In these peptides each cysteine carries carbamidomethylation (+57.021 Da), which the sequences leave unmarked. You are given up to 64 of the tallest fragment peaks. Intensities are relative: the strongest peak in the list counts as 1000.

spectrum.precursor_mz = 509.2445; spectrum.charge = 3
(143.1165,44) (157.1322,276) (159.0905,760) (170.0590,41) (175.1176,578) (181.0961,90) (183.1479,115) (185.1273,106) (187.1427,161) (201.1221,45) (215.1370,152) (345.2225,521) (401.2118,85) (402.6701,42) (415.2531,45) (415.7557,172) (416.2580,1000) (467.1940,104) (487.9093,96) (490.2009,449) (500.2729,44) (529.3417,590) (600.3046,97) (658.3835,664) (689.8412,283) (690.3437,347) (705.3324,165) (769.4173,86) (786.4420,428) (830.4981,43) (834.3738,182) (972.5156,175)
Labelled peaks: 416.2580: y4 | 159.0905: immonium W | 658.3835: y6 | 529.3417: y5 | 175.1176: y1 | 345.2225: y3 | 490.2009: b5-CH4SO | 786.4420: y7 | 690.3437: y12^2 M+1 | 689.8412: y12^2 | 157.1322: internal-LA-CO | 972.5156: y8 | 185.1273: internal-LA | 487.9093: precursor-CH4SO^3 | 181.0961: b2-CH4SO | 769.4173: y7-NH3
Matches:
  M(+15.99)PGDHWQELAGLR (confidence 0.99)
Chemical formula: C66H100N20O20S
Matched intensity: 81%
Bonds covered: 8 of 12
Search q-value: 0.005
Order not shown by the fragments: P2-H5, G11-L12

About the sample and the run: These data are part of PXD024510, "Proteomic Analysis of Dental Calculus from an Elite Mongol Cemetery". Sample details: organism: Homo sapiens; material: dental calculus (archaeological); extract: SP3 protein extraction, trypsin digest. Protein digestion was performed with trypsin. Measurements were performed with Q Exactive as the instrument.